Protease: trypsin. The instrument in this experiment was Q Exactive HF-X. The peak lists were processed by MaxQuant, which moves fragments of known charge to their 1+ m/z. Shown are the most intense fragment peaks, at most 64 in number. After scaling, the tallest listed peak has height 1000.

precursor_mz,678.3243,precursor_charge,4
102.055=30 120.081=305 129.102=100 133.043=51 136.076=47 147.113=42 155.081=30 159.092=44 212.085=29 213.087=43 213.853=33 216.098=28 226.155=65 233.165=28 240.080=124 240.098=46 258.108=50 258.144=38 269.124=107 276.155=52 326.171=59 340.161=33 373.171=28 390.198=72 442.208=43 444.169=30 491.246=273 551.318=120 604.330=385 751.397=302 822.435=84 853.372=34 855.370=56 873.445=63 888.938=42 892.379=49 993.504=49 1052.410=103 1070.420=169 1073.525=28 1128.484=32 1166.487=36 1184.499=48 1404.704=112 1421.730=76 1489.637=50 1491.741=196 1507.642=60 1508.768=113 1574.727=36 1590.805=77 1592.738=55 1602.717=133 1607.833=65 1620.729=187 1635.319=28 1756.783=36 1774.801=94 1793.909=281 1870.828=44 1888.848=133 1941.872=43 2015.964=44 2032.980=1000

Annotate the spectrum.
147.113 y1
276.155 y2
390.198 y3
491.246 y4
604.330 y5
751.397 y6
822.435 y7
993.504 y9
258.108 b2
853.372 b7
1070.420 b9
1507.642 b13
1620.729 b14
1774.801 b16
1888.848 b17
129.102 y1-H2O
258.144 y2-H2O
373.171 y3-NH3
1073.525 y10-NH3
240.098 b2-H2O
892.379 b8-H2O
1052.410 b9-H2O
1489.637 b13-H2O
1602.717 b14-H2O
1756.783 b16-H2O
1870.828 b17-H2O
1941.872 b18-H2O
102.055 a1
1592.738 a14
155.081 int(PG)
213.087 int(PD)
216.098 int(TN)
226.155 int(PK)
269.124 int(PGN)
326.171 int(PDL)
340.161 int(PGNA)
551.318 int(PKPDL)
120.081 imm F
133.043 imm C(cam)

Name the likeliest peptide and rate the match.
EQLEHDTGC(cam)PKPDLPGNAFLTNEK [99%]